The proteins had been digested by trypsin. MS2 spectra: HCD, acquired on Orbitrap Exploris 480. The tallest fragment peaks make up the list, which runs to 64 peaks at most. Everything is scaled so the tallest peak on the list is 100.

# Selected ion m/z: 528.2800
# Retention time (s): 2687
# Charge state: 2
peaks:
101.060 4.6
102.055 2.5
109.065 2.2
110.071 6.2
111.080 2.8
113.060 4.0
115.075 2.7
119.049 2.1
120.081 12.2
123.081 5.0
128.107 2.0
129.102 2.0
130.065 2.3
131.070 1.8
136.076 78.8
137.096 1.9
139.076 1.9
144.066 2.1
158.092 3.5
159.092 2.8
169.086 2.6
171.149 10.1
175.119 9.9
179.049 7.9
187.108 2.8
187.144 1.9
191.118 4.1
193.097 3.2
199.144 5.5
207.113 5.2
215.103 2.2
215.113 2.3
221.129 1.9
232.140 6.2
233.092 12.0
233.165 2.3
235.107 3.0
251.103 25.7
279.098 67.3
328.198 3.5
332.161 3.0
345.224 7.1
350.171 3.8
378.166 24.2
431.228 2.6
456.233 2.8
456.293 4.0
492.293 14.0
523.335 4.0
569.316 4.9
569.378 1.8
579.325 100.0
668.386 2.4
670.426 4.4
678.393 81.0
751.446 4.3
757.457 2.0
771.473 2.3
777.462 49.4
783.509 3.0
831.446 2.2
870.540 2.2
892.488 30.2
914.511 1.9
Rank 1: YDVVSFLGR
How sure: 0.99
Close rivals: none close
Formula: C49H74N12O14; Theoretical neutral mass: 1054.5447 Da; Bonds covered: 8 of 8; Source protein: Lipid II isoglutaminyl synthase (glutamine-hydrolyzing) subunit MurT (murT, A0ABY3GW12); Position in protein: 290-298; Taxon: Streptomyces albidoflavus
Identified fragments:
m/z 175.119: y1
m/z 232.140: y2
m/z 345.224: y3
m/z 492.293: y4
m/z 579.325: y5
m/z 678.393: y6
m/z 777.462: y7
m/z 892.488: y8
m/z 279.098: b2
m/z 378.166: b3
m/z 158.092: y1-NH3
m/z 215.113: y2-NH3
m/z 328.198: y3-NH3
m/z 251.103: a2
m/z 350.171: a3
m/z 171.149: internal VV-CO
m/z 187.108: internal VS
m/z 199.144: internal VV
m/z 207.113: internal SF-CO
m/z 215.103: internal DV
m/z 235.107: internal SF
m/z 120.081: Imm-F
m/z 136.076: Imm-Y